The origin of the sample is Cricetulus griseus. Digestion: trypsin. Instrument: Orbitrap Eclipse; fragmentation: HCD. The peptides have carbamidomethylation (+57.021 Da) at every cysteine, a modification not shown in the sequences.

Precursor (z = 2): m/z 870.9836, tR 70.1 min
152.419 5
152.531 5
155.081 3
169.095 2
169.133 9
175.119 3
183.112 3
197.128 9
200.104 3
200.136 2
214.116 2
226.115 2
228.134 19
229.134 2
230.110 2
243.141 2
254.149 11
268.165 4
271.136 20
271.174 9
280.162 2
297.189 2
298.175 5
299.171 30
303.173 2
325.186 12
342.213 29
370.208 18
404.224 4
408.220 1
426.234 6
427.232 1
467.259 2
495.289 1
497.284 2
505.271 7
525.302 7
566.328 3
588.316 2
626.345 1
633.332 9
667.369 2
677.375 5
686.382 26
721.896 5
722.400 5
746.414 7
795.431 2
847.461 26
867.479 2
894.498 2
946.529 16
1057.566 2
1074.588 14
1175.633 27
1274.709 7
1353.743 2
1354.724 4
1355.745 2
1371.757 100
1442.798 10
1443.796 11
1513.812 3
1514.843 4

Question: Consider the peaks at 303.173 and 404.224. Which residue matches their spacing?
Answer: The spacing of 101.051 matches threonine (T), whose residue mass is 101.048.

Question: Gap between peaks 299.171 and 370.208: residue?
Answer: The step is 71.037; alanine (A) has residue mass 71.037 and matches it.

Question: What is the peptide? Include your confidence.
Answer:
- AGVAAPVTQVTLQTTQR - 99%

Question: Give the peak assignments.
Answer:
y12	1371.757
b4	299.171
a5	342.213
y10	1175.633
y12^2+	686.382
y7	847.461
b3	228.134
b5	370.208
y8	946.529
y9	1074.588
y13 isotope	1443.796
y13	1442.798
internal PV	197.128
a4	271.174
internal PV-CO	169.133
y5	633.332
y6	746.414
y4	505.271
internal PVTQV	525.302
y11	1274.709
internal PVTQ	426.234
y13^2+ isotope	722.400
y13^2+	721.896
y12-H2O^2+	677.375
internal PVT	298.175
y3	404.224
internal APV	268.165
y12-NH3	1354.724
b7	566.328
y1	175.119
b6	467.259
a3	200.136
internal AP	169.095
y12-H2O	1353.743
y10^2+	588.316
y2	303.173
b10	894.498
b9	795.431
y9-NH3	1057.566
internal PVTQVT	626.345

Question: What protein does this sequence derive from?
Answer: Plectin (LOC113834516, A0A8C2MMF7), residues 642 to 658 (other genes whose proteins hold it: 1).

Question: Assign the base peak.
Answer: The ion y12 gives the peak at m/z 1371.757; it corresponds to the last 12 residues (PVTQVTLQTTQR), charge 1+.